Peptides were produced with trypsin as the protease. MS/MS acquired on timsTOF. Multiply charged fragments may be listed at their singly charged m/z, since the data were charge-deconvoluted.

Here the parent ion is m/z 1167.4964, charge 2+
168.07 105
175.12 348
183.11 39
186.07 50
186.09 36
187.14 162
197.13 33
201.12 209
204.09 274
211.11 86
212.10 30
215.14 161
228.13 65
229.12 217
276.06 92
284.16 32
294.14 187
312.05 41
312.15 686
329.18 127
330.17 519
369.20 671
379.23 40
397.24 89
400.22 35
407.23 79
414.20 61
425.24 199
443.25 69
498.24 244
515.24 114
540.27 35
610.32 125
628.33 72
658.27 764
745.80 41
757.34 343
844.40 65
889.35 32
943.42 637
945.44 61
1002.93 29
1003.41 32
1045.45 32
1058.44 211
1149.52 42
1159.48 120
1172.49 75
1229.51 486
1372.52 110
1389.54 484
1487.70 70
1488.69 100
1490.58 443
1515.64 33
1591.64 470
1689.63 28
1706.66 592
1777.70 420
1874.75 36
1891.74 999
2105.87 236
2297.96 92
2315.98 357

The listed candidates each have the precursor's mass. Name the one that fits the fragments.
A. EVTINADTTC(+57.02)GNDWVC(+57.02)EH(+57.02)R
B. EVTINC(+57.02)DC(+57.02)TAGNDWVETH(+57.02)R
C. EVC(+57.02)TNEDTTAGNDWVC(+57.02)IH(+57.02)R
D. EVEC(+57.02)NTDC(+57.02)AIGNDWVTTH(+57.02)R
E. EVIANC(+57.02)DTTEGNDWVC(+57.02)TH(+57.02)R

A
Matched ions (b and y): 23 for A, 10 for B, 4 for C, 4 for D and 4 for E.

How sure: 90%
Peak identities: [(175.12, "y1 +R"), (369.20, "y2 +H(+57.02)"), (498.24, "y3 +E"), (658.27, "y4 +C(+57.02)"), (757.34, "y5 +V"), (943.42, "y6 +W"), (1058.44, "y7 +D"), (1172.49, "y8 +N"), (1229.51, "y9 +G"), (1389.54, "y10 +C(+57.02)"), (1490.58, "y11 +T"), (745.80, "y11(2+)"), (1591.64, "y12 +T"), (1706.66, "y13 +D"), (1777.70, "y14 +A"), (889.35, "y14(2+)"), (1891.74, "y15 +N"), (2105.87, "y17 +TI"), (229.12, "b2 +EV"), (330.17, "b3 +T"), (443.25, "b4 +I"), (628.33, "b6 +NA"), (844.40, "b8 +DT"), (1372.52, "y10-NH3"), (1689.63, "y13-NH3"), (211.11, "b2-H2O"), (312.15, "b3-H2O"), (425.24, "b4-H2O"), (540.27, "b5-NH3"), (610.32, "b6-H2O"), (201.12, "a2"), (186.09, "int. NA"), (187.14, "int. TI-CO"), (197.13, "int. TI-H2O"), (215.14, "int. TI"), (228.13, "int. IN"), (329.18, "int. TIN"), (400.22, "int. TINA"), (414.20, "int. INAD")]